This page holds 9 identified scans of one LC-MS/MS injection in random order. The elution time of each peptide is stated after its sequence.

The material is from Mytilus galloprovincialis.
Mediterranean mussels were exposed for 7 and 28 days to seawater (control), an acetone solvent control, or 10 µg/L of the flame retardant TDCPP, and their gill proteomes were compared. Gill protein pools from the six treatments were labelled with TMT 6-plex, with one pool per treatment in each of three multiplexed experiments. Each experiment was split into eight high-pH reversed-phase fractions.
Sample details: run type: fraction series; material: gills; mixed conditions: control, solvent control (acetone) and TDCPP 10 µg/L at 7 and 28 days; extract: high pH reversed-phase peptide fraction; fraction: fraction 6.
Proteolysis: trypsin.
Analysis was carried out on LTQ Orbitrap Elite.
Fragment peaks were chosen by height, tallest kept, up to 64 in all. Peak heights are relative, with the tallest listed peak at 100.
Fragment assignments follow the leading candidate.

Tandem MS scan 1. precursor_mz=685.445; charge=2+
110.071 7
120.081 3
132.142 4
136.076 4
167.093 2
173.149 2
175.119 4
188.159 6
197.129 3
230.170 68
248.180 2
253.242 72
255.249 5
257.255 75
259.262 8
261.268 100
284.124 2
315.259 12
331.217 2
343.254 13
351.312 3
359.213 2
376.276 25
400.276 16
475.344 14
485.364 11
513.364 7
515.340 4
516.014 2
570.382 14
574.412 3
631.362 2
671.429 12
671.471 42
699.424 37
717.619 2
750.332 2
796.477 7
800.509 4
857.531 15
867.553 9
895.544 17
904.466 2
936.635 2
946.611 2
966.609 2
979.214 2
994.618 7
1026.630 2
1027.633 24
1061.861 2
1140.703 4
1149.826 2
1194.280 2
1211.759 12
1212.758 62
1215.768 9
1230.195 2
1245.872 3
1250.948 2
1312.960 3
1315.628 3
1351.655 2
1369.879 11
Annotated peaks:
230.170: cleaved tag
284.124: int(GEP)
315.259: a1
343.254: b1
376.276: y1
400.276: b2
475.344: y2
485.364: a3
513.364: b3
570.382: b4
574.412: y3
671.429: a5
671.471: y4
699.424: b5
796.477: b6
800.509: y5
857.531: y6
867.553: a7
895.544: b7
994.618: b8
1027.633: y8
1369.879: p
Proposed sequence: (+229.16)-LGLGEPVVK(+229.16)
Confidence: 99%
Recorded at 124.9 min

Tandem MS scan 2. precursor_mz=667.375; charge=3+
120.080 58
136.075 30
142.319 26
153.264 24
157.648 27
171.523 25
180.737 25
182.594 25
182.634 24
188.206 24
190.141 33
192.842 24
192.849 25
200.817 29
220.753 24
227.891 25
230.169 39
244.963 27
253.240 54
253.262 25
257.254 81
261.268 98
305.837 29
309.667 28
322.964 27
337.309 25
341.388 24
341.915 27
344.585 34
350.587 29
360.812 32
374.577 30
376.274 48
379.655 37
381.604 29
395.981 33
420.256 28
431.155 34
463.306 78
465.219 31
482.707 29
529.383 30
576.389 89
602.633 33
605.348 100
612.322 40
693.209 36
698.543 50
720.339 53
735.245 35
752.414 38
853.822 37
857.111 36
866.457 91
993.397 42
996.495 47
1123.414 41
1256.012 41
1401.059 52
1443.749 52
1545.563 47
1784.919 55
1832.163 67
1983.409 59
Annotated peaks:
120.080: imm F
230.169: cleaved tag
376.274: y1
463.306: y2
576.389: y3
605.348: b3
752.414: b4
866.457: b5
Proposed sequence: (+229.16)-LFDFNETQSIISK(+229.16)
Confidence: 99%
Recorded at 185.1 min

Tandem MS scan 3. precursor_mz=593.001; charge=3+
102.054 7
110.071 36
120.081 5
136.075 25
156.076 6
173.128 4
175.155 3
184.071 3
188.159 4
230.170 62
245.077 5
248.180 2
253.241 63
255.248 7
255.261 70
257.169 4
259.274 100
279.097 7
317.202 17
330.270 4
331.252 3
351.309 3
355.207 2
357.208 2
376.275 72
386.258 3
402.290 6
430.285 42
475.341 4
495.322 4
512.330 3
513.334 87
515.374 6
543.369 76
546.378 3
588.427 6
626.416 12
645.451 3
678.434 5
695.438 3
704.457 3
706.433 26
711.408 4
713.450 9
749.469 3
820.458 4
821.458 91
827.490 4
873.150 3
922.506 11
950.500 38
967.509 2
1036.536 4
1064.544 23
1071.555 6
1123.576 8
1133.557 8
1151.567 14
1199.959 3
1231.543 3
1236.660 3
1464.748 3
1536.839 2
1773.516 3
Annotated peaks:
102.054: imm E
110.071: imm H
136.075: imm Y
230.170: cleaved tag
245.077: int(DE)
257.169: y2++
279.097: int(YD)
317.202: b1
376.275: y1
402.290: a2
430.285: b2
495.322: y2-H2O
513.334: y2
515.374: a3
543.369: b3
626.416: y3
678.434: a4
695.438: y4-H2O
706.433: b4
713.450: y4
821.458: b5
827.490: y5
922.506: a6
950.500: b6
1064.544: b7
1071.555: y7
1123.576: a8
1133.557: b8-H2O
1151.567: b8
Proposed sequence: (+229.16)-SILYDENSIHK(+229.16)
Confidence: 99%
Recorded at 102.9 min

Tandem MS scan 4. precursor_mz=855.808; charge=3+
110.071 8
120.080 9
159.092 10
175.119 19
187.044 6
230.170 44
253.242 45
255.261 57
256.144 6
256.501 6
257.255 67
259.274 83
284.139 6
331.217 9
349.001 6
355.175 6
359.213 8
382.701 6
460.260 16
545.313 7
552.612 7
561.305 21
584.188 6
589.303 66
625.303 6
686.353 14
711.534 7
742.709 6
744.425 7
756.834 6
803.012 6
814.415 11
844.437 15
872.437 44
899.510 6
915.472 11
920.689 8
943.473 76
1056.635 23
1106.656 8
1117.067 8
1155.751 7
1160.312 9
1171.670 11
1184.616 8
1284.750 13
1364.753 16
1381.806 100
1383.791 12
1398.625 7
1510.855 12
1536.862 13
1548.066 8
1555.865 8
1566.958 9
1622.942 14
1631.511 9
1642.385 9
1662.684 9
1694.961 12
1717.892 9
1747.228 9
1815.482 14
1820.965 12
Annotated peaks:
120.080: imm F
159.092: imm W
175.119: y1
230.170: cleaved tag
256.144: int(PW-CO)
284.139: int(PW)
331.217: a1
355.175: int(PWA)
359.213: b1
460.260: b2
561.305: a3
589.303: b3
686.353: b4
844.437: a5
872.437: b5
943.473: b6
1056.635: y6
1171.670: y7
1184.616: b8
1284.750: y8
1381.806: y9
1622.942: y11
Proposed sequence: (+229.16)-ETEPWAIQPLDK(+229.16)YFLTR
Confidence: 99%
Recorded at 185.0 min

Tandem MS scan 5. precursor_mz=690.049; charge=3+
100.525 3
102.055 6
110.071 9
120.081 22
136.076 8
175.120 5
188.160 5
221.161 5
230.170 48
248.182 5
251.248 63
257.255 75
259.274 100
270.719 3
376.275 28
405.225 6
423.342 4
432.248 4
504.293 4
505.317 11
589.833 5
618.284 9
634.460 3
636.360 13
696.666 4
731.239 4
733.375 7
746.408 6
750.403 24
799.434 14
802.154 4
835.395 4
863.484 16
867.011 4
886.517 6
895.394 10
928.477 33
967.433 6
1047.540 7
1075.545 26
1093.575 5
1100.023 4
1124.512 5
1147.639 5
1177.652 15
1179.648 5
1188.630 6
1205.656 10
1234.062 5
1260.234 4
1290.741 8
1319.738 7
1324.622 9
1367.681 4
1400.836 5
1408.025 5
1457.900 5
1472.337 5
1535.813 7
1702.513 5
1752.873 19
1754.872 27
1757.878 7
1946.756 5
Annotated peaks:
102.055: imm E
120.081: imm F
230.170: cleaved tag
376.275: y1
432.248: b2
505.317: y2
636.360: y3
733.375: y4-NH3
750.403: y4
799.434: b5-NH3
863.484: y5
928.477: b6-NH3
1075.545: b7-NH3
1177.652: a8
1188.630: b8-NH3
1205.656: b8
Proposed sequence: (+229.16)-AMLRDEFLINMEK(+229.16)
Confidence: 99%
Recorded at 152.1 min

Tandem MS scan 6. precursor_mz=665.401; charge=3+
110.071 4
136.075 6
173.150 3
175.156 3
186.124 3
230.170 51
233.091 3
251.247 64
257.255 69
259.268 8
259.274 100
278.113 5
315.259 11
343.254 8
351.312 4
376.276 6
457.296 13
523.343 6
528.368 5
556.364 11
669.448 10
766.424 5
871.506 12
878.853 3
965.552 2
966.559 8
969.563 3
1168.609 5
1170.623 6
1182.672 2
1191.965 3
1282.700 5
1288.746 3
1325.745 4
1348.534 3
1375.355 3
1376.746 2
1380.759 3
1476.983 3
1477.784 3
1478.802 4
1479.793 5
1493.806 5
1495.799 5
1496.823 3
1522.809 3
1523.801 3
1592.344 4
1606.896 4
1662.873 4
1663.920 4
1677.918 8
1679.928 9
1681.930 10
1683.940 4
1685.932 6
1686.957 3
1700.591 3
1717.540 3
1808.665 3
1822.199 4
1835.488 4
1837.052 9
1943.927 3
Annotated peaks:
230.170: cleaved tag
315.259: a1
343.254: b1
376.276: y1
457.296: b2
523.343: y2
528.368: a3
556.364: b3
669.448: b4
766.424: y4
871.506: b6
1325.745: y7
Proposed sequence: (+229.16)-INVISDK(+229.16)NEFK(+229.16)
Confidence: 99%
Recorded at 120.3 min

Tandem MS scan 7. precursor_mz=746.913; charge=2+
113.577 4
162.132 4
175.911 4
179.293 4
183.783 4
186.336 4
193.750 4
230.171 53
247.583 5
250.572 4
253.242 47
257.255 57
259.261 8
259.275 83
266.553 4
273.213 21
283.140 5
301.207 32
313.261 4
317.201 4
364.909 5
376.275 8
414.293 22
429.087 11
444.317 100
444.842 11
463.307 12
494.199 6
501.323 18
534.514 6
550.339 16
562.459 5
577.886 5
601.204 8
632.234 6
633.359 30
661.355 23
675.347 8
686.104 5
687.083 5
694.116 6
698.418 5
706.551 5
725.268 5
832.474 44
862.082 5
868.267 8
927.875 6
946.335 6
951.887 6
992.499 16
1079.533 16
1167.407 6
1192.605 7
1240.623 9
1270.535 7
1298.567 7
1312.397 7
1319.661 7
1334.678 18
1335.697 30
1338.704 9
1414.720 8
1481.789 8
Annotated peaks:
230.171: cleaved tag
273.213: a1
283.140: int(PGQ)
301.207: b1
376.275: y1
414.293: b2
463.307: y2
501.323: b3
550.339: y3
633.359: a4
661.355: b4
832.474: y6
992.499: y7
1079.533: y8
Proposed sequence: (+229.16)-ALSC(+57.02)PGQSSK(+229.16)
Confidence: 99%
Recorded at 63.6 min

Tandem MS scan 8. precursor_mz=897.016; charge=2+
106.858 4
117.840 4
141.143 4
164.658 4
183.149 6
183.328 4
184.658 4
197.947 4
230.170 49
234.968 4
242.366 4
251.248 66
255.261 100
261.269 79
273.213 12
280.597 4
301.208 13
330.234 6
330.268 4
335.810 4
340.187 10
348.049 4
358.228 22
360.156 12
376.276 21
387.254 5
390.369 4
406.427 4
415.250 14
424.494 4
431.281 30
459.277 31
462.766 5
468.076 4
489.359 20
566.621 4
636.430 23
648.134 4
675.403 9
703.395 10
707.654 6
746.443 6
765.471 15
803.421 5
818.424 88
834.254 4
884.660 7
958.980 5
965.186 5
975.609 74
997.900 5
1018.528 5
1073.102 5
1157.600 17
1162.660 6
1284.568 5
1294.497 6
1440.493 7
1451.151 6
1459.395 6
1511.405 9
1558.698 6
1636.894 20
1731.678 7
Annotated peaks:
230.170: cleaved tag
273.213: a1
301.208: b1
330.234: a2
340.187: int(PLE)
358.228: b2
360.156: int(PFD)
376.276: y1
431.281: a3
459.277: b3
489.359: y2
636.430: y3
675.403: a5
703.395: b5
765.471: y4
818.424: b6
975.609: y6
1157.600: b9
Proposed sequence: (+229.16)-AGTPFDPLEFIK(+229.16)
Confidence: 99%
Recorded at 201.0 min

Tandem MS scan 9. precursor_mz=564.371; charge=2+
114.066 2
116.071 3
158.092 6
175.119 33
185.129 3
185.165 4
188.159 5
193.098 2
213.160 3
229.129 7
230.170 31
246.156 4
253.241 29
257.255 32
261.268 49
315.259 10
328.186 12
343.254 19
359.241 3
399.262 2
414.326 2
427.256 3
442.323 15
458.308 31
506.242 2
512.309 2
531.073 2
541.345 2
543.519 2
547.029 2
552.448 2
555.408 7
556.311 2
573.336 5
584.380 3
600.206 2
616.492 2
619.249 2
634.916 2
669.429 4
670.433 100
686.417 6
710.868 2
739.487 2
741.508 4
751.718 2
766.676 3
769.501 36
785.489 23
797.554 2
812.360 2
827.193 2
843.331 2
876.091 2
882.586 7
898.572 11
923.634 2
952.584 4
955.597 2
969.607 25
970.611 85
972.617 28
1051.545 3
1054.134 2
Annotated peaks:
158.092: y1-NH3
175.119: y1
185.129: int(IA)
185.165: int(VL-CO)
213.160: int(VL)
229.129: y2-NH3
230.170: cleaved tag
246.156: y2
315.259: a1
328.186: int(VLD)
343.254: b1
359.241: y3
414.326: a2
427.256: int(VLDV)
442.323: b2
458.308: y4
555.408: b3
556.311: y5-NH3
573.336: y5
670.433: b4
686.417: y6
741.508: a5
769.501: b5
785.489: y7
882.586: b6
Proposed sequence: (+229.16)-LVLDVIAR
Confidence: 99%
Recorded at 152.0 min